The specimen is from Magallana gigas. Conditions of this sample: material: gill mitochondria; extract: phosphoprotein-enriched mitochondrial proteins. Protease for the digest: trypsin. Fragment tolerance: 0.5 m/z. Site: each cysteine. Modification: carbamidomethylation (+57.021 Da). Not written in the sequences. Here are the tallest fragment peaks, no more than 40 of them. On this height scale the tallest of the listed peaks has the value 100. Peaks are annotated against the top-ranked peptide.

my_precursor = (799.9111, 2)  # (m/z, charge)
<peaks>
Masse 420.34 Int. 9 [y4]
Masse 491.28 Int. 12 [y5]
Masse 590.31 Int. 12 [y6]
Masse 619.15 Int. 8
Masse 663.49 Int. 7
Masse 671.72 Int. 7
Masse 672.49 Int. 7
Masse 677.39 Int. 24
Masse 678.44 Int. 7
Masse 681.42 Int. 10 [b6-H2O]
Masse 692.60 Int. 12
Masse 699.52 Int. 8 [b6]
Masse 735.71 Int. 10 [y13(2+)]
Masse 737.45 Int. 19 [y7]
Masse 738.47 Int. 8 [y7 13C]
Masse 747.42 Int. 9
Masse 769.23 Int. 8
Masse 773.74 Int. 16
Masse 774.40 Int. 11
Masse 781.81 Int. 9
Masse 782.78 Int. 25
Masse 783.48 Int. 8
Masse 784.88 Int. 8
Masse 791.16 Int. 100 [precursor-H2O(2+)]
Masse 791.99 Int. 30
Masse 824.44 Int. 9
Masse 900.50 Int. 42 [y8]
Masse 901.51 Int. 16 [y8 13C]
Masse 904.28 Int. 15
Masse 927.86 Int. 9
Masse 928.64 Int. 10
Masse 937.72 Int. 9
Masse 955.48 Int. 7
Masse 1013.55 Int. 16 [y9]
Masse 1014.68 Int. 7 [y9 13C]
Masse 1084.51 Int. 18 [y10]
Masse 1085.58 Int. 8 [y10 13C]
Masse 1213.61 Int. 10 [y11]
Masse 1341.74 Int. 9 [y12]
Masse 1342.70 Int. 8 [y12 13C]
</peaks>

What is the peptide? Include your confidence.
EKQEAIYFVAGTSR - 99%

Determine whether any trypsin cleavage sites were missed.
Uncut after K2; total 1.

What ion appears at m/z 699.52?
The annotation at m/z 699.52 is b6, which stands for the first 6 residues (EKQEAI), charge 1+.

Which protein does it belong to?
Endoplasmin (CGI_10025730, K1QX26), residues 820 to 833; the same sequence is also encoded elsewhere (other genes: 2).